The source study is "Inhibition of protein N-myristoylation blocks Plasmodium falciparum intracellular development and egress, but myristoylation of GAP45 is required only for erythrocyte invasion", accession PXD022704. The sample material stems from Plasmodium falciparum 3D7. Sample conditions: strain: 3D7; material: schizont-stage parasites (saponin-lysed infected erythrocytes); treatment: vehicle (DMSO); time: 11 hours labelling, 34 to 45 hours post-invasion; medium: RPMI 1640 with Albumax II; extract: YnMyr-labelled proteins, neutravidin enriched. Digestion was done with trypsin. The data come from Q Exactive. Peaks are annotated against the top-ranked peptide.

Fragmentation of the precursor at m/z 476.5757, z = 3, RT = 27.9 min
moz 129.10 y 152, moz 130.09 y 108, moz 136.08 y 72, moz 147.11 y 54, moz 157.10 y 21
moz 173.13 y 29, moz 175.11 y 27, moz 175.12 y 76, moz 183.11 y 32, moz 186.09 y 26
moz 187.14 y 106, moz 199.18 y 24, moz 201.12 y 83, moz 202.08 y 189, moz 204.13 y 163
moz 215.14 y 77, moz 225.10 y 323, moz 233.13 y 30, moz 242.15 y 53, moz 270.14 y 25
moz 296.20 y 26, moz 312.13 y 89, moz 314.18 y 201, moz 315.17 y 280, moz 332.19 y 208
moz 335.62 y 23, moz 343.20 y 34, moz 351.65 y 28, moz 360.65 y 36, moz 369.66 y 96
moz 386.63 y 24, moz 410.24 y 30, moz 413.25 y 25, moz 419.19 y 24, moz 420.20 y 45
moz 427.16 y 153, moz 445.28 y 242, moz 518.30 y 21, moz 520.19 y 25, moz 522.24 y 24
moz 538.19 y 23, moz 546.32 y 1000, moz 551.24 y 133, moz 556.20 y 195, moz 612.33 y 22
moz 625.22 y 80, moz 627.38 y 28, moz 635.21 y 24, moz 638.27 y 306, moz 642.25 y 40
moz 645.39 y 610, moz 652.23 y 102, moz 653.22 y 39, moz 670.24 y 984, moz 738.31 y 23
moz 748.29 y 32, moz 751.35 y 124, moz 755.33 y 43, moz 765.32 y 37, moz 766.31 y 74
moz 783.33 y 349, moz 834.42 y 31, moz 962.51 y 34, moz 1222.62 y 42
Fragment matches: 129.10 is y(1)-H2O+ | 130.09 is y(1)-NH3+ | 147.11 is y(1)+ | 173.13 is int(VT-CO) | 183.11 is int(VT-H2O) | 186.09 is int(QG) | 187.14 is int(TL-CO) | 201.12 is int(VT) | 204.13 is y(2)+ | 215.14 is int(TL) | 225.10 is b(2)+ | 242.15 is int(LQ) | 312.13 is b(3)+ | 314.18 is y(3)-H2O+ | 315.17 is y(3)-NH3+ | 332.19 is y(3)+ | 335.62 is b(6)++ | 343.20 is int(TLQ) | 427.16 is b(4)+ | 445.28 is y(4)+ | 538.19 is b(5)-H2O+ | 546.32 is y(5)+ | 556.20 is b(5)+ | 627.38 is y(6)-H2O+ | 642.25 is a(6)+ | 645.39 is y(6)+ | 652.23 is b(6)-H2O+ | 653.22 is b(6)-NH3+ | 670.24 is b(6)+ | 755.33 is a(7)+ | 765.32 is b(7)-H2O+ | 766.31 is b(7)-NH3+ | 783.33 is b(7)+
Ranked matches:
1) SHSDENIVTLQGK (confidence 99%)
Calculated mass: 1426.7052 Da
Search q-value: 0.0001
From protein: Serine-repeat antigen protein 6 (SERA6, Q9TY96)
Protein positions: 456-468
Protein's organism: Plasmodium falciparum